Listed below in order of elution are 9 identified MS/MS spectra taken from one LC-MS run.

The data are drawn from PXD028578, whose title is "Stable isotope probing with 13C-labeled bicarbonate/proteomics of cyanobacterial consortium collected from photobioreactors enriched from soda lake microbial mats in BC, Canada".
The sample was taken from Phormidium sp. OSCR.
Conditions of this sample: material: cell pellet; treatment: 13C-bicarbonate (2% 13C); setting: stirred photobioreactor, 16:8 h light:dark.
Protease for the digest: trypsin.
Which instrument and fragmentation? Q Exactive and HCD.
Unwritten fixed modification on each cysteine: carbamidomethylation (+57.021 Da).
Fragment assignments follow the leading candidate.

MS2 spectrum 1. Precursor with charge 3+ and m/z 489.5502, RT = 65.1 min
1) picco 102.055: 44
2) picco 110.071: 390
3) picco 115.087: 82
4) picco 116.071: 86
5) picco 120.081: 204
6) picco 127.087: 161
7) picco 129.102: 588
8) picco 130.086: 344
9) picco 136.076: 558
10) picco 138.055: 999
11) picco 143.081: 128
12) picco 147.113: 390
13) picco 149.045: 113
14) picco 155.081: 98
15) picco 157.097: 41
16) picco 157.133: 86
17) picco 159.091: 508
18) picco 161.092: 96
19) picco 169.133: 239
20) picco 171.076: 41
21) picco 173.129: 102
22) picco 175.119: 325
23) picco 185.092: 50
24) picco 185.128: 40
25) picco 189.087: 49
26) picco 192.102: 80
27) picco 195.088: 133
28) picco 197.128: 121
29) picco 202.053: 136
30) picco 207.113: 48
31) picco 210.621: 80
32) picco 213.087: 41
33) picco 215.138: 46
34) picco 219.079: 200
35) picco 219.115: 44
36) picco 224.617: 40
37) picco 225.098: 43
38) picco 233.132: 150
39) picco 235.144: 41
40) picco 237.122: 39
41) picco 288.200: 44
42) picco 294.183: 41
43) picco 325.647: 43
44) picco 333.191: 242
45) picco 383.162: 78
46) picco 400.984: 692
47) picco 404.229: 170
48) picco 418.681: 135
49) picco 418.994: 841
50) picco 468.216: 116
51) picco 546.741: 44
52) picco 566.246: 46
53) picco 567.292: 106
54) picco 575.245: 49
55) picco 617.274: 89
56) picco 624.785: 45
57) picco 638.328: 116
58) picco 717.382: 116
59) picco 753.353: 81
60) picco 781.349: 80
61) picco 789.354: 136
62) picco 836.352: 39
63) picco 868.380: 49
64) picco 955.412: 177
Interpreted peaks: 110.071 is immonium H; 129.102 is y1-H2O; 130.086 is y1-NH3; 136.076 is immonium Y; 147.113 is y1; 155.081 is b2-CH4SO; 159.091 is immonium W; 219.079 is b2; 333.191 is y2; 404.229 is y3; 468.216 is precursor-CH4SO+++; 546.741 is y9++; 566.246 is y10-H2O++; 567.292 is y4; 575.245 is y10++; 624.785 is y11++; 638.328 is y5; 753.353 is y6; 836.352 is b9-CH4SO; 868.380 is y7; 955.412 is y8
Peptide: AM(ox)VGHSDDAYAWK - 99%

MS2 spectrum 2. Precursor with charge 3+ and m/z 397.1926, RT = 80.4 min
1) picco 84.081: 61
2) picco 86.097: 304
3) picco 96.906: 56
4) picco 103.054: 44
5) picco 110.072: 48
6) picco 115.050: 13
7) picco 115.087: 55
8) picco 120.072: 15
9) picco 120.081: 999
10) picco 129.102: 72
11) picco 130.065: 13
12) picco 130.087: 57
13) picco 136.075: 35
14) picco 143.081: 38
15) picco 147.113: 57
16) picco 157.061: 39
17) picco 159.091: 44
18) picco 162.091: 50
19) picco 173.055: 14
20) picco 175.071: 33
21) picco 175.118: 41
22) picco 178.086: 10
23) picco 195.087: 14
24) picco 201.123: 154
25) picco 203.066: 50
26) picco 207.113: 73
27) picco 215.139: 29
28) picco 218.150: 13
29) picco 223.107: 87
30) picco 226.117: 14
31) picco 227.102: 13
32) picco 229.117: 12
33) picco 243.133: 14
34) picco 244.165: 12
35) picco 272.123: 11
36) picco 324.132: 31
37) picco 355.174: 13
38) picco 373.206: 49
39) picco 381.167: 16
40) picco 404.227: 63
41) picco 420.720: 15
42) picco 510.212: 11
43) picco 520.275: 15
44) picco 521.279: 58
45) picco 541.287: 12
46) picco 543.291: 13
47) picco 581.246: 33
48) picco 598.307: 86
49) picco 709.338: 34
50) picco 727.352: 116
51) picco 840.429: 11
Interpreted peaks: 84.081 is immonium K-NH3; 86.097 is immonium L/I; 110.072 is immonium H; 120.081 is immonium F; 129.102 is y1-H2O; 130.087 is y1-NH3; 147.113 is y1; 159.091 is immonium W; 175.071 is SD-CO internal; 195.087 is GH internal; 201.123 is y2-NH3; 203.066 is SD internal; 207.113 is a2; 215.139 is IE-CO internal; 218.150 is y2; 229.117 is DI internal; 243.133 is IE internal; 324.132 is EGH internal; 355.174 is y6-H2O++; 381.167 is GHW internal; 404.227 is y3; 420.720 is y7++; 541.287 is y4; 598.307 is y5; 709.338 is y6-H2O; 727.352 is y6; 840.429 is y7
Peptide: FSDIEGHWAK - 99%

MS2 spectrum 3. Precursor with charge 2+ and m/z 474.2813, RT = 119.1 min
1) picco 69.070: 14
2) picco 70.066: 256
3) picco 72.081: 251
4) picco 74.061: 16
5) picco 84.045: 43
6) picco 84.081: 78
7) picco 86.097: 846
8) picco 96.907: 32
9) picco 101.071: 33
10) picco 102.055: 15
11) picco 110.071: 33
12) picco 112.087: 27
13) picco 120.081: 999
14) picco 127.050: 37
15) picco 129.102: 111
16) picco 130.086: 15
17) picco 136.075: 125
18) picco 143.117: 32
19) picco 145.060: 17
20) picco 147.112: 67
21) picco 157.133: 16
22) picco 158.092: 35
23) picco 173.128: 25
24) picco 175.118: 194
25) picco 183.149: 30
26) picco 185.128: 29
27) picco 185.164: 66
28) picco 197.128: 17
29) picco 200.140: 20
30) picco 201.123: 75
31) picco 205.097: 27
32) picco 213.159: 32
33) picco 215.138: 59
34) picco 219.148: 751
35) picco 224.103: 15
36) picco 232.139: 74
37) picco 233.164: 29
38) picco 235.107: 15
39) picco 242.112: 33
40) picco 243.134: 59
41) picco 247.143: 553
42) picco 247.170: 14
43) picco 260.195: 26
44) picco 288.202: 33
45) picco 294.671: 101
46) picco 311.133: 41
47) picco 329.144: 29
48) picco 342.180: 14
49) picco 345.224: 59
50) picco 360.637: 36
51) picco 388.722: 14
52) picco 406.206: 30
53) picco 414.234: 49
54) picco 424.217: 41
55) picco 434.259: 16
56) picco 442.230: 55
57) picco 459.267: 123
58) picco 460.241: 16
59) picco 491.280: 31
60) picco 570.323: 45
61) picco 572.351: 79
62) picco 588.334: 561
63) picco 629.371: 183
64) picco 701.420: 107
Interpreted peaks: 70.066 is immonium P; 72.081 is immonium V; 84.081 is immonium K-NH3; 86.097 is immonium L/I; 120.081 is immonium F; 127.050 is GS-H2O internal; 129.102 is y1-H2O; 130.086 is y1-NH3; 145.060 is GS internal; 147.112 is y1; 173.128 is SL-CO internal; 185.164 is VI-CO internal; 201.123 is SL internal; 213.159 is VI internal; 219.148 is a2; 224.103 is PGS-H2O internal; 242.112 is PGS internal; 247.143 is b2; 260.195 is y2; 294.671 is y6++; 329.144 is PGSS internal; 434.259 is y4; 442.230 is PGSSL internal; 491.280 is y5; 570.323 is y6-H2O; 588.334 is y6; 701.420 is y7
Peptide: FVIPGSSLK - 99%
Another precursor seems to contribute: GDFGINIGR (2+, m/z 474.75): 175.118 is y1; 232.139 is y2; 345.224 is y3; 459.267 is y4; 572.351 is y5; 629.371 is y6

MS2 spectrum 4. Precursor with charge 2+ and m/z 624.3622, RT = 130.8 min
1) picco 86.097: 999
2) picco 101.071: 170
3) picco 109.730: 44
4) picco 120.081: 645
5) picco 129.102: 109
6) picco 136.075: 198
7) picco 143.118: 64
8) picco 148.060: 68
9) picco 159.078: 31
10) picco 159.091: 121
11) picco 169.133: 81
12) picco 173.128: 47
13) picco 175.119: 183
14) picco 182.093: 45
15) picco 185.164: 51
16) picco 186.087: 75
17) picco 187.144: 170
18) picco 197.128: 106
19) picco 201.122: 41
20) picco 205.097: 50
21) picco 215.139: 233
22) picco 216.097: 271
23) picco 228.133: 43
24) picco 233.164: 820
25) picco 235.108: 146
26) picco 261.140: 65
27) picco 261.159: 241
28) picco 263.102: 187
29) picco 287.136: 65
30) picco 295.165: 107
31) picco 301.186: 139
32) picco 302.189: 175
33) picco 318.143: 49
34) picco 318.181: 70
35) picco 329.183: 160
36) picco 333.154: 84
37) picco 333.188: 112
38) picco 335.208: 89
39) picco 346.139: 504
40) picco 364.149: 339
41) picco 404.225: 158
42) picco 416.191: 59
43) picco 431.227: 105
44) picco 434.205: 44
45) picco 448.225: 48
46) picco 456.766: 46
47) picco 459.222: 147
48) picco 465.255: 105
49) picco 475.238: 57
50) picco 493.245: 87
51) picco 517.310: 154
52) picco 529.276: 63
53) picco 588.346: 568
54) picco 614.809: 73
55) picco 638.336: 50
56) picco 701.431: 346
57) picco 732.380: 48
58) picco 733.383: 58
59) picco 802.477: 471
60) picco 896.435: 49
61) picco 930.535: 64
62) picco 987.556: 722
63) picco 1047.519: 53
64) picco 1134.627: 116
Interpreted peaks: 86.097 is immonium L/I; 101.071 is immonium Q; 120.081 is immonium F; 159.078 is AS internal; 175.119 is y1; 186.087 is GQ internal; 187.144 is TI-CO internal; 197.128 is TI-H2O internal; 205.097 is FG internal; 215.139 is TI internal; 233.164 is a2; 261.159 is b2; 287.136 is GQT internal; 318.181 is b3; 333.154 is FGQ internal; 333.188 is y3; 404.225 is y4; 434.205 is FGQT internal; 456.766 is y9-H2O++; 517.310 is y5; 529.276 is b5-H2O; 588.346 is y6; 701.431 is y7; 802.477 is y8; 930.535 is y9; 987.556 is y10; 1134.627 is y11
Peptide: IFGQTIAIAASR - 99%

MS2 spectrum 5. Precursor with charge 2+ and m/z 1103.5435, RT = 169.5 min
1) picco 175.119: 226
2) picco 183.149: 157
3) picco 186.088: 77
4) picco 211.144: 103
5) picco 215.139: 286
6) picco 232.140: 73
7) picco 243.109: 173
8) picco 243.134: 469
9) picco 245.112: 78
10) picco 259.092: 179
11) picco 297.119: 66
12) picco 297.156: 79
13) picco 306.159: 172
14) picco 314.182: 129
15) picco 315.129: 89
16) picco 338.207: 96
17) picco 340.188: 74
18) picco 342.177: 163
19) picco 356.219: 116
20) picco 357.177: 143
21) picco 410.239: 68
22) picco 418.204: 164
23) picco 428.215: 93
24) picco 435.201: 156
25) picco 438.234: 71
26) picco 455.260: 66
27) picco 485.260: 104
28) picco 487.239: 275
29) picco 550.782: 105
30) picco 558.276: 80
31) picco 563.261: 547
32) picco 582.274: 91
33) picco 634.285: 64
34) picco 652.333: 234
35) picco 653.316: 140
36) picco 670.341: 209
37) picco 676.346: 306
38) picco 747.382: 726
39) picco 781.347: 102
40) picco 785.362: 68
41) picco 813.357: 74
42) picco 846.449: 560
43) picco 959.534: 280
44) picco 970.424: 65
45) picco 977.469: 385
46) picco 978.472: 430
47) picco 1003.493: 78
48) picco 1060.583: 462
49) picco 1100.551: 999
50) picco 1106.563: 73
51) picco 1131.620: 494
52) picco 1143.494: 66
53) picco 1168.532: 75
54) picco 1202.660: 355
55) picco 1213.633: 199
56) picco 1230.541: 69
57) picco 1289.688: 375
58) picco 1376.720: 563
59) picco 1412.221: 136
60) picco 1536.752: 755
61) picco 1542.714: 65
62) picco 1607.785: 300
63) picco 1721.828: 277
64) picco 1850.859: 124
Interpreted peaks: 175.119 is y1; 186.088 is NA internal; 215.139 is a2; 243.134 is b2; 297.119 is ENA-H2O internal; 306.159 is y2; 315.129 is ENA internal; 338.207 is b3-H2O; 356.219 is b3; 357.177 is IEN internal; 428.215 is IENA internal; 435.201 is y3; 485.260 is b4; 563.261 is y4; 582.274 is b5-NH3; 652.333 is b6-H2O; 653.316 is b6-NH3; 670.341 is b6; 676.346 is y5; 747.382 is y6; 846.449 is y7; 959.534 is y8; 1060.583 is y9; 1131.620 is y10; 1202.660 is y11; 1230.541 is b12-NH3; 1289.688 is y12; 1376.720 is y13; 1536.752 is y14; 1607.785 is y15; 1721.828 is y16; 1850.859 is y17
Peptide: EIIENACSSAATIVAIQEMR - 99%

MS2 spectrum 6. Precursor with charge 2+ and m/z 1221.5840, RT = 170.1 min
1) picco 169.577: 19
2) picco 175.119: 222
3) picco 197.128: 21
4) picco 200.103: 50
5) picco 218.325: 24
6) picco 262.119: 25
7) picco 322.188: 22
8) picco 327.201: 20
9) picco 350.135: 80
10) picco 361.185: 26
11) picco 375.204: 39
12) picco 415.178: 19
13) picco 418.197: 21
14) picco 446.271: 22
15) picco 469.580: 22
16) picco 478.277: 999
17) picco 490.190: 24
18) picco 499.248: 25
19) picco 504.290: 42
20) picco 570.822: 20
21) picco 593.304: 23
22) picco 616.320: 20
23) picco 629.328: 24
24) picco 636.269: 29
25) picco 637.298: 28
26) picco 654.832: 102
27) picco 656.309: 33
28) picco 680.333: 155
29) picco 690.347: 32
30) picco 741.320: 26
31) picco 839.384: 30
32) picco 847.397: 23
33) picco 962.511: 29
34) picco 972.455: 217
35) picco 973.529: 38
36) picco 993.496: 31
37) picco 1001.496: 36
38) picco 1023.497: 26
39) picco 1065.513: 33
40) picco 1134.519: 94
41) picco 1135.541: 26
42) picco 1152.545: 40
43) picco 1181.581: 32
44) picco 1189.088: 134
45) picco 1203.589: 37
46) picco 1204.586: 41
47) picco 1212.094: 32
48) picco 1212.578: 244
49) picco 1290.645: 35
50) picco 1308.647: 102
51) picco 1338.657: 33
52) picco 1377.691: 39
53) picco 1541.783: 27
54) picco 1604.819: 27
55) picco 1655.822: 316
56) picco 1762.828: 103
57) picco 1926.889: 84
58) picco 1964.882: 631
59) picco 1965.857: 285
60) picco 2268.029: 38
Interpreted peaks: 175.119 is y1; 200.103 is b2; 322.188 is y2; 478.277 is y4; 499.248 is b5; 593.304 is y5; 636.269 is PFEFD internal; 637.298 is b11-NH3++; 654.832 is y11++; 680.333 is y6; 972.455 is y16++; 1023.497 is y9; 1065.513 is y18++; 1134.519 is b10; 1135.541 is y10-NH3; 1152.545 is y10; 1212.578 is precursor-H2O++; 1290.645 is y11-H2O; 1308.647 is y11; 1762.828 is b15; 1926.889 is y16-NH3; 1964.882 is b17; 2268.029 is b20
Peptide: AQLGEPFEFDRETLESDGVFR - 99%

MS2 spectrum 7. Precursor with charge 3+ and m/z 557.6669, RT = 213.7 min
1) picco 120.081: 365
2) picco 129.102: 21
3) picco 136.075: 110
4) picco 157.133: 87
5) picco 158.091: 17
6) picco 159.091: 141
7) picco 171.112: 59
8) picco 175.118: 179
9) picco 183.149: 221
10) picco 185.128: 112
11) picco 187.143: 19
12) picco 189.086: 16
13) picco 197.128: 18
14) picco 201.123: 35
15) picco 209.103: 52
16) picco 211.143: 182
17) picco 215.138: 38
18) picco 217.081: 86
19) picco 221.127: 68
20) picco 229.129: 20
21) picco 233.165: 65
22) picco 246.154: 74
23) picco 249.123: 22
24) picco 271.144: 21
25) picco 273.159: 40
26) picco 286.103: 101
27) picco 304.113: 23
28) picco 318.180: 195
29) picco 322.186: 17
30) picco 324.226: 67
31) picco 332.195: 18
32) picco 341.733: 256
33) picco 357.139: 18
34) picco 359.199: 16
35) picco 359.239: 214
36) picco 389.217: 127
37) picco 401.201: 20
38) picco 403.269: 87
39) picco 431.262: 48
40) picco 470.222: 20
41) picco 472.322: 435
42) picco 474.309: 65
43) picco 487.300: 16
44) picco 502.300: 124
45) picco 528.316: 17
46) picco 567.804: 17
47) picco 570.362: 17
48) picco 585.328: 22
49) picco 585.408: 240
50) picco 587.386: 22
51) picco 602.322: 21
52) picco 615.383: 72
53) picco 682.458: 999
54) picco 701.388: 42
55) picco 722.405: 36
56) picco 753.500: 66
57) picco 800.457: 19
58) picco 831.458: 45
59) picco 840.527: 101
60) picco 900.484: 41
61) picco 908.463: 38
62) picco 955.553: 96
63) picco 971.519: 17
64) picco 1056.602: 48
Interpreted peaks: 120.081 is immonium F; 157.133 is IA-CO internal; 158.091 is y1-NH3; 171.112 is b2; 175.118 is y1; 183.149 is PL-CO internal; 185.128 is IA internal; 187.143 is LT-CO internal; 189.086 is TD-CO internal; 197.128 is LT-H2O internal; 211.143 is PL internal; 215.138 is LT internal; 217.081 is TD internal; 229.129 is y2-NH3; 246.154 is y2; 286.103 is TDS-H2O internal; 304.113 is TDS internal; 318.180 is b3; 324.226 is PLI internal; 332.195 is FIA internal; 341.733 is y6++; 359.239 is y3; 389.217 is GFIA internal; 401.201 is ALTD internal; 403.269 is a4; 431.262 is b4; 472.322 is y4; 474.309 is a5; 502.300 is b5; 585.408 is y5; 587.386 is a6; 615.383 is b6; 682.458 is y6; 753.500 is y7; 831.458 is b8; 840.527 is y8; 900.484 is b9-H2O; 955.553 is y9; 971.519 is b10-H2O; 1056.602 is y10
Peptide: LGFIALTDSAPLIIAR - 99%

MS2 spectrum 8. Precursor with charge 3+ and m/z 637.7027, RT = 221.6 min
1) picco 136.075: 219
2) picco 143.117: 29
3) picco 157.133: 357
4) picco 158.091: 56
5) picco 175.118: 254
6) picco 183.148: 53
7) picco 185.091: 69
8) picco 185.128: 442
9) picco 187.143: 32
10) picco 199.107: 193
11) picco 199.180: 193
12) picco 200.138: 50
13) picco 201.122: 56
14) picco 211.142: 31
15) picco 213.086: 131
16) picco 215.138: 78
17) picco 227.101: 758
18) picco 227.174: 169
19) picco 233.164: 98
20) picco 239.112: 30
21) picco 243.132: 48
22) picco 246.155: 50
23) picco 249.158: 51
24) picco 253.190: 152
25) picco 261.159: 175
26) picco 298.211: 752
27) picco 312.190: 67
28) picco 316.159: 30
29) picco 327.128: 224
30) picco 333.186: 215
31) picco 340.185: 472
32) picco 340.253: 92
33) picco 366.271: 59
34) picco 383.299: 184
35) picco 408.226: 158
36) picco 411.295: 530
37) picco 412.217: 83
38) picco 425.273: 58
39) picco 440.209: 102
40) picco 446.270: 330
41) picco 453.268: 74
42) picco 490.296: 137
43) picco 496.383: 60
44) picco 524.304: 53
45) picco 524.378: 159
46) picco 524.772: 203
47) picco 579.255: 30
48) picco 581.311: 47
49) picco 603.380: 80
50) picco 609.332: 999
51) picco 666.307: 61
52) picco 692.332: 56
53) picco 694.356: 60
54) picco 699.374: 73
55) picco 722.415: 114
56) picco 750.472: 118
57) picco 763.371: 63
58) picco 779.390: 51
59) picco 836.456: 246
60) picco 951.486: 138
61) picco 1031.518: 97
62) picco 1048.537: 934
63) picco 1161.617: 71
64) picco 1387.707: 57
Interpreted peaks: 136.075 is immonium Y; 157.133 is a2; 158.091 is y1-NH3; 175.118 is y1; 183.148 is LP-CO internal; 185.091 is PD-CO internal; 185.128 is b2; 199.107 is PE-CO internal; 199.180 is LL-CO internal; 201.122 is LS internal; 211.142 is LP internal; 213.086 is PD internal; 215.138 is EL-CO internal; 227.101 is PE internal; 227.174 is LL internal; 243.132 is EL internal; 246.155 is y2; 298.211 is b3; 316.159 is y3-NH3; 327.128 is PDN internal; 333.186 is y3; 340.185 is LPE internal; 383.299 is a4; 411.295 is b4; 440.209 is LPDN internal; 446.270 is y4; 453.268 is ILPE internal; 496.383 is a5; 524.378 is b5; 524.772 is y9++; 581.311 is y10++; 609.332 is y5; 666.307 is PELPDN internal; 694.356 is y12++; 722.415 is y6; 750.472 is b7; 836.456 is y7; 951.486 is y8; 1031.518 is y9-NH3; 1048.537 is y9; 1161.617 is y10; 1387.707 is y12
Peptide: ALLILPELPDNIYLSAR - 99%

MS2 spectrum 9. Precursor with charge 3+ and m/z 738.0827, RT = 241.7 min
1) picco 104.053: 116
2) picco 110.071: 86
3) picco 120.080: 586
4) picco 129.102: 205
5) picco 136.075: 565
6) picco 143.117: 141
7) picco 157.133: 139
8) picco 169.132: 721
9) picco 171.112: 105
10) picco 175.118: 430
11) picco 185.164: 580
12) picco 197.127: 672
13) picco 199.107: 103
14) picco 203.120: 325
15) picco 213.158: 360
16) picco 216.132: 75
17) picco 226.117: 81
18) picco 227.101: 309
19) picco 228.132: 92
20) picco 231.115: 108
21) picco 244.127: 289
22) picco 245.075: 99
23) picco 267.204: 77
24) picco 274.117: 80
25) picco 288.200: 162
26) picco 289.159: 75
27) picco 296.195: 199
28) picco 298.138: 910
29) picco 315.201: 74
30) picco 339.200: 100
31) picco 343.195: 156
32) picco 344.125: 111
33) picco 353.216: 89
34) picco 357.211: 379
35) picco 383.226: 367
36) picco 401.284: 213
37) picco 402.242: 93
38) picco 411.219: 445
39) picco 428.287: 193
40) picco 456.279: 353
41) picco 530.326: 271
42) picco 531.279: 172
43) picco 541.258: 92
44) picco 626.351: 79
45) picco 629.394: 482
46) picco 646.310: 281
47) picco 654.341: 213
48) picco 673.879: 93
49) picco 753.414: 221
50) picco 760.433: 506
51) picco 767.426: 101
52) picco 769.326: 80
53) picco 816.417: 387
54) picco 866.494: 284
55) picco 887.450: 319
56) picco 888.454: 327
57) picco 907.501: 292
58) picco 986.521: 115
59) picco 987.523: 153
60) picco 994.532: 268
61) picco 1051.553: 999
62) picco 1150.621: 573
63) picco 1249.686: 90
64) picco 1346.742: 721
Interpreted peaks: 104.053 is immonium M; 120.080 is immonium F; 169.132 is VP-CO internal; 175.118 is y1; 185.164 is a2; 197.127 is VP internal; 199.107 is PE-CO internal; 213.158 is b2; 226.117 is VSG-H2O internal; 227.101 is PE internal; 244.127 is VSG internal; 288.200 is y2; 296.195 is PVV internal; 298.138 is PEA internal; 315.201 is y5++; 339.200 is b4-H2O; 343.195 is VSGV internal; 353.216 is PVVG internal; 357.211 is b4; 401.284 is y3; 411.219 is PEAI internal; 428.287 is a5; 456.279 is b5; 530.326 is y4; 629.394 is y5; 673.879 is y12++; 753.414 is b8; 760.433 is y6; 866.494 is b9; 907.501 is y7; 994.532 is y8; 1051.553 is y9; 1150.621 is y10; 1249.686 is y11; 1346.742 is y12
Peptide: IVSGVPEAIPVVGSFMVELLR - 99%
Another precursor seems to contribute: MVTYCLVAGGTGPMDEYLVAGIDEINR (4+, m/z 736.85): 231.115 is b2; 289.159 is y2; 402.242 is y3; 646.310 is y5; 816.417 is y7; 887.450 is y8; 986.521 is y9